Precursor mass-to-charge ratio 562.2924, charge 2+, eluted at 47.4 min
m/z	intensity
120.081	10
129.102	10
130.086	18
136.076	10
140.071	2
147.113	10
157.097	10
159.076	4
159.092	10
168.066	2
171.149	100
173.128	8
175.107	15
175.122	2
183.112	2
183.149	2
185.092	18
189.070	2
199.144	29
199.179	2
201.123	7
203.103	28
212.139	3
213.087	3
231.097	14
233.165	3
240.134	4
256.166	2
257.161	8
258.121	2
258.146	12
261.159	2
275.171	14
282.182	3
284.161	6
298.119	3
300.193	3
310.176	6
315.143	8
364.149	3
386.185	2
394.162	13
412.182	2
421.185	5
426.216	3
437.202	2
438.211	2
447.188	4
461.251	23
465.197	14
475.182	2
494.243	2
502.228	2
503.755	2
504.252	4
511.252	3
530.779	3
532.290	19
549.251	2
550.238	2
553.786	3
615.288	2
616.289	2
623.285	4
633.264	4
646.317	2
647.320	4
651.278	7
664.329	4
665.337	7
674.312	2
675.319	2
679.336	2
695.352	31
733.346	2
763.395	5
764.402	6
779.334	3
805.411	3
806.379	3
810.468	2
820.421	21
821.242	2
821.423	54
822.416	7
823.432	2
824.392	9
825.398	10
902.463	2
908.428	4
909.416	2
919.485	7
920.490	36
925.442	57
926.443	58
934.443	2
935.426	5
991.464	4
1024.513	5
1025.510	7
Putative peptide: VVTEYAWQK (confidence 0.99)
Modifications: none
Matched intensity: 60%
Bonds covered: 8 of 8
From protein: Glutamate receptor ionotropic, delta-2 (Grid2, Q61625)
Location: 159-167
Stretches of unproven order: none
Annotated peaks: y1-18 129.102, y1-17 130.086, imm. Y 136.076, y1 147.113, imm. W 159.092, a2 171.149, internal VT-28 173.128, internal VT-18 183.112, b2 199.144, internal VT 201.123, internal TE-28 203.103, internal TE-18 213.087, internal TE 231.097, y2-18 257.161, internal AW 258.121, y2-17 258.146, y2 275.171, b3-18 282.182, b3 300.193, internal WQ 315.143, internal EYA 364.149, internal AWQ 386.185, internal TEY 394.162, internal YAW 421.185, y3 461.251, internal TEYA 465.197, y8-18^2 503.755, y4 532.290, y5 695.352, y6-18 806.379, y6 824.392, y7 925.442, y7+i 926.443, y8 1024.513

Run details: This one is from Mus musculus. The sample: strain: CD-1 IGS. Protease for the digest: trypsin. Spectra from Orbitrap Fusion.